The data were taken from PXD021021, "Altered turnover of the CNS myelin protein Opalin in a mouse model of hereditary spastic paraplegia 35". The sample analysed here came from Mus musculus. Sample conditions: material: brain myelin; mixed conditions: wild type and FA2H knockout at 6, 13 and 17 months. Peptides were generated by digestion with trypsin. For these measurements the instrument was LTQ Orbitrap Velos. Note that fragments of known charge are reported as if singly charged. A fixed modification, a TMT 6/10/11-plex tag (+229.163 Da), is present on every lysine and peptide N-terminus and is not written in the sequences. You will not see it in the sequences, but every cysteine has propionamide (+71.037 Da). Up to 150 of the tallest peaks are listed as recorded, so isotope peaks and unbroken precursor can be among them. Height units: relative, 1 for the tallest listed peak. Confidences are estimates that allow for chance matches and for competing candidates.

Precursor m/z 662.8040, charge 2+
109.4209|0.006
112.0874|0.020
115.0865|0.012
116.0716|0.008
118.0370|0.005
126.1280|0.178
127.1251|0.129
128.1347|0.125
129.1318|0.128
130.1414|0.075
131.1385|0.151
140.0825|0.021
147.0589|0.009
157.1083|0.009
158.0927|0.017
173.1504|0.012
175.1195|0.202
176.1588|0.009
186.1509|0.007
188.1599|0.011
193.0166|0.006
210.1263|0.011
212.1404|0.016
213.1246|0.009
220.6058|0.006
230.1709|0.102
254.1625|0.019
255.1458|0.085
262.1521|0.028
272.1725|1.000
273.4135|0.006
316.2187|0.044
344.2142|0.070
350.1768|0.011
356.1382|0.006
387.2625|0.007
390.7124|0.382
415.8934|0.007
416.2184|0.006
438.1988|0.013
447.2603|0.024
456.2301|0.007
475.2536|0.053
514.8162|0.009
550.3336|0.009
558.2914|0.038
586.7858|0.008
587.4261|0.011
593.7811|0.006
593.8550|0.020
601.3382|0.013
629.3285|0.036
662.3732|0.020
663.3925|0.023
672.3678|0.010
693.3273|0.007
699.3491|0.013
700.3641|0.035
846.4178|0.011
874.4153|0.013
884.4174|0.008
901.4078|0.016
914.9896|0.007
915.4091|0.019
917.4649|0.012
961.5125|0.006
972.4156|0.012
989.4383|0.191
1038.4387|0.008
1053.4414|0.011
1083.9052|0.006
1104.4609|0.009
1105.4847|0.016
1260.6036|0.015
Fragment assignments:
y1 +R: 175.1195
y2 +P: 272.1725
b1 +N: 344.2142
b2 +M: 475.2536
b4 +M(ox)A: 693.3273
b7 +ACD: 1053.4414
y1-H2O: 157.1083
y1-NH3: 158.0927
y2-H2O: 254.1625
y2-NH3: 255.1458
b3-CH4SO: 558.2914
b4-CH4SO: 629.3285
b5-CH4SO: 700.3641
b6-CH4SO: 874.4153
b7-CH4SO: 989.4383
a1: 316.2187
a2: 447.2603
R-NH3 immonium: 112.0874
whole tag: 230.1709
reporter ion: 126.1280
reporter ion: 127.1251
reporter ion: 128.1347
reporter ion: 129.1318
reporter ion: 130.1414
reporter ion: 131.1385
Shortlist:
- NMM(ox)AACDPR (0.95)
Modifications: oxidation on M3; Elemental formula: C49[13C]4H90N15[15N]O17S3; Error: -0.2 ppm; Bonds covered: 5 of 8